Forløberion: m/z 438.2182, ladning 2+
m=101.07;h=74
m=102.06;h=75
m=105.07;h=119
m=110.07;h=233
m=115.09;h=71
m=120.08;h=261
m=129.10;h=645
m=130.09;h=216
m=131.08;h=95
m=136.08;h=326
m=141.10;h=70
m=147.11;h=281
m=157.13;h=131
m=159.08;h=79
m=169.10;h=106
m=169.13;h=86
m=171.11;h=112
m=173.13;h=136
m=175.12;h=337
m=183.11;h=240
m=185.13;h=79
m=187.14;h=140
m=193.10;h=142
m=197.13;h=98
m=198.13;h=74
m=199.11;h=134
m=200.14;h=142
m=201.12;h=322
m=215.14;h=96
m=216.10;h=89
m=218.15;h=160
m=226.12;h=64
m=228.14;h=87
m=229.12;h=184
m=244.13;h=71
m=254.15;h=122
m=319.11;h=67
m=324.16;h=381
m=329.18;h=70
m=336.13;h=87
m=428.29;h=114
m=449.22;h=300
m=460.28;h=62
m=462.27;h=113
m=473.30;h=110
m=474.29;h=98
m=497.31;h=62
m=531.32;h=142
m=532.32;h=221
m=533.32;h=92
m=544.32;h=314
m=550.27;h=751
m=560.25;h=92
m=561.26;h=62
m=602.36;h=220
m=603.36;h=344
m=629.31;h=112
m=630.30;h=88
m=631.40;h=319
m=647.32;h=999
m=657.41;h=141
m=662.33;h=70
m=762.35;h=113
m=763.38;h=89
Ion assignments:
mz,ion
175.12,y1 +R
336.13,y2 +C[+58.0055]
449.22,y3 +L
550.27,y4 +T
647.32,y5 +P
324.16,y5++
762.35,y6 +D
229.12,b2 +ID
319.11,y2-NH3
629.31,y5-H2O
630.30,y5-NH3
201.12,a2
Match: IDPTLC[+58.0055]R
Est. probability: 99%
PTMs: carboxymethylation on C6
Intensity explained: 33%
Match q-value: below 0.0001

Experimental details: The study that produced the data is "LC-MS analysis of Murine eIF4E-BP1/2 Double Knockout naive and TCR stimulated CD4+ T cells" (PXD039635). The sample was obtained from Mus musculus. The proteins had been digested by trypsin. The instrument was Orbitrap Fusion.